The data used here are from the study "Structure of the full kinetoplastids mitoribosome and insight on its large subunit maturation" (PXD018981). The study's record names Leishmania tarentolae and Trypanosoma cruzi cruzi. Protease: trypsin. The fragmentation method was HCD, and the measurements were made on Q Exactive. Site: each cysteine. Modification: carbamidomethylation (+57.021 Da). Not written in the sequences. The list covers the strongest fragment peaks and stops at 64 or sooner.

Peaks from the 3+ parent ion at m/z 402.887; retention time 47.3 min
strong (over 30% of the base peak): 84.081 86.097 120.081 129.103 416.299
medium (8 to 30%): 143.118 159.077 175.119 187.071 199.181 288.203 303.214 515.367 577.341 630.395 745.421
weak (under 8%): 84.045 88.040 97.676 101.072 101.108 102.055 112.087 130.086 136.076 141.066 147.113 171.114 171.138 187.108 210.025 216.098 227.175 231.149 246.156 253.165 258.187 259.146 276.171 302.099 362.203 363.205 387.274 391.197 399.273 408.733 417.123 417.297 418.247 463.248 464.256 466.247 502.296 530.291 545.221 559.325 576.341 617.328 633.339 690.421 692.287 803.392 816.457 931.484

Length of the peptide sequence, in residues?
Peptide length = 10 residues.

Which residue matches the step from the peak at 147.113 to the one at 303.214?
Delta = 156.101; match: arginine (R) (residue mass 156.101).

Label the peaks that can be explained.
mz,ion
84.081,imm(K-17)
86.097,imm(L/I)
88.040,imm(D)
101.108,imm(K)
112.087,imm(R-17)
120.081,imm(F)
129.103,y1-18
130.086,y1-17
147.113,y1
159.077,int. DA-28
187.071,int. DA
258.187,y4^2
259.146,b2-17
276.171,b2
302.099,int. DAD
303.214,y2
363.205,a3
391.197,b3
399.273,y3-17
408.733,y7^2
416.299,y3
417.123,int. DADD
466.247,y8^2
515.367,y4
530.291,y9^2
630.395,y5
692.287,b6
745.421,y6
816.457,y7
931.484,y8

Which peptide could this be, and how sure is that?
FKDADDVLRK [99%]

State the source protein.
Uncharacterized protein (LtaPh_3510000, A0A640KYG1, Leishmania tarentolae), residues 176 to 185.

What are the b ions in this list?
b2, b3 and b6.